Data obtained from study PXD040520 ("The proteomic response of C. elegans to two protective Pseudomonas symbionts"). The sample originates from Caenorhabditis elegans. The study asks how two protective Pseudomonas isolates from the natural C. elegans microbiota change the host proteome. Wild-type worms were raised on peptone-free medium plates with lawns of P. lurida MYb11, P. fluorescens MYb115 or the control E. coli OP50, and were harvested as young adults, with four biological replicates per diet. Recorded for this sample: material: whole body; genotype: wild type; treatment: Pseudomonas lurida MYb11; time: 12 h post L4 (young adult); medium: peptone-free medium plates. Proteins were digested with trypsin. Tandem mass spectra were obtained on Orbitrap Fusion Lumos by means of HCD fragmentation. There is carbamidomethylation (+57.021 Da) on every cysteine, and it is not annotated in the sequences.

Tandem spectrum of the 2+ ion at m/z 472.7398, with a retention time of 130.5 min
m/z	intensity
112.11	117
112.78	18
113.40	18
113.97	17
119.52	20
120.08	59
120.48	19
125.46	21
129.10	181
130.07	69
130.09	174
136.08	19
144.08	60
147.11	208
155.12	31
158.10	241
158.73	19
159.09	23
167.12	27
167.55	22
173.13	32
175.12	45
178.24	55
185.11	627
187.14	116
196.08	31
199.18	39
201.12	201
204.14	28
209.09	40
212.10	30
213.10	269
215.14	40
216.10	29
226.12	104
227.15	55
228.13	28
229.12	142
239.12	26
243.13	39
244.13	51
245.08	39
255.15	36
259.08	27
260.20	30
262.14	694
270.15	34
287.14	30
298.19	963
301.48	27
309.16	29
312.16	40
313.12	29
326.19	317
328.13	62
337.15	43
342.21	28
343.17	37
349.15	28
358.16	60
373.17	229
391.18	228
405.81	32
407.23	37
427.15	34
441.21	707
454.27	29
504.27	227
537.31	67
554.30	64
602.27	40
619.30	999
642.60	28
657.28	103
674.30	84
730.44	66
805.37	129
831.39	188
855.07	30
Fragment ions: y5 (619.30); a2 (298.19); b3 (441.21); y2 (262.14); b2 (326.19); y3-H2O (373.17); y3 (391.18); y4 (504.27); y1 (147.11); internal DL-CO (201.12); y1-H2O (129.10); y1-NH3 (130.09); internal DL (229.12); y6 (805.37); a1 (112.11); b4 (554.30); internal DLE (358.16); y2-H2O (244.13); internal LE-CO (215.14); y5-NH3 (602.27); internal LE (243.13); internal ED (245.08); Imm-W (159.09)
Ranked matches:
1. [Delta:H(2)C(2)]-IWDLEDK, 0.90
PTMs: an acetaldehyde adduct on the N-terminus | Calculated mass: 943.4651 Da | Error: -0.1 ppm | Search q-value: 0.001 | From protein: Small ribosomal subunit protein RACK1 (rack-1, Q21215) | Protein positions: 264-270 | Species: Caenorhabditis elegans | Measured neutral mass: 943.465 Da | Residues whose order the peaks leave open: none